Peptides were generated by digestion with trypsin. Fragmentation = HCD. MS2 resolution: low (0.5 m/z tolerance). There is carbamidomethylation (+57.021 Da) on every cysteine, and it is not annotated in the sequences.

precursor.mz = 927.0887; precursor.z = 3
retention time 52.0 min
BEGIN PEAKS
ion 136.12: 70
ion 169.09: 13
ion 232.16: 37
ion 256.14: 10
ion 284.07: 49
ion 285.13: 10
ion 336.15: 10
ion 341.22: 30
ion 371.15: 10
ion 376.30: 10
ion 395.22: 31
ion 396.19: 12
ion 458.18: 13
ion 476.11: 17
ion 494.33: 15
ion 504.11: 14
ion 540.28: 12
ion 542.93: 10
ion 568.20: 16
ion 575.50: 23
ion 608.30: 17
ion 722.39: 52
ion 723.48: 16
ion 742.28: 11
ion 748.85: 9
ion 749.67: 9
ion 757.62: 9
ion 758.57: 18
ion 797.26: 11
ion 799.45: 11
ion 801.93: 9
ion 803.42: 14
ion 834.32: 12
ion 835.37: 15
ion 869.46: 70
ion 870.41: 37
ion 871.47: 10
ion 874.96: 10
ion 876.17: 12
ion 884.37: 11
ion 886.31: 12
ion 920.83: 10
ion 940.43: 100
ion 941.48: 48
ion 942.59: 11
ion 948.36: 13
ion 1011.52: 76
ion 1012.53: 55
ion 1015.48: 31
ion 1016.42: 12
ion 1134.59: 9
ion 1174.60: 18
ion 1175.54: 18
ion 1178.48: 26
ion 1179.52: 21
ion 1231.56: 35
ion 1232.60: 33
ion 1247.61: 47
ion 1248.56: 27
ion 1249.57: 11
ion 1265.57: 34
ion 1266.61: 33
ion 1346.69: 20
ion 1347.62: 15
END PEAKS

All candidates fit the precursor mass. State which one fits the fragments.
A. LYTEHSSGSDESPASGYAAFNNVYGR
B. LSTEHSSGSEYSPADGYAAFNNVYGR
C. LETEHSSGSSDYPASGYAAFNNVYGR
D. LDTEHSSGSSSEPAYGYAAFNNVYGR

The answer is B. Matched b and y ions by option: 13 for A, 22 for B, 13 for C and 13 for D.

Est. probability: 0.90
Ions assigned: 940.43 (y8+) | 1011.52 (y9+) | 869.46 (y7+) | 136.12 (immonium Y) | 1012.53 (y9+ M+1) | 722.39 (y6+) | 941.48 (y8+ M+1) | 1247.61 (b12-H2O+) | 232.16 (y2+) | 870.41 (y7+ M+1) | 1231.56 (y11+) | 1265.57 (b12+) | 1266.61 (b12+ M+1) | 1232.60 (y11+ M+1) | 395.22 (y3+) | 1015.48 (b10+) | 1248.56 (b12-H2O+ M+1) | 1178.48 (b11+) | 1179.52 (b11+ M+1) | 1346.69 (y12+) | 1174.60 (y10+) | 608.30 (y5+) | 723.48 (y6+ M+1) | 568.20 (b5+) | 1347.62 (y12+ M+1) | 494.33 (y4+) | 803.42 (b16++) | 886.31 (b9+) | 396.19 (y3+ M+1) | 1016.42 (b10+ M+1) | 540.28 (a5+) | 799.45 (b8+) | 742.28 (b7+) | 748.85 (y14-H2O++) | 1134.59 (b22-H2O++)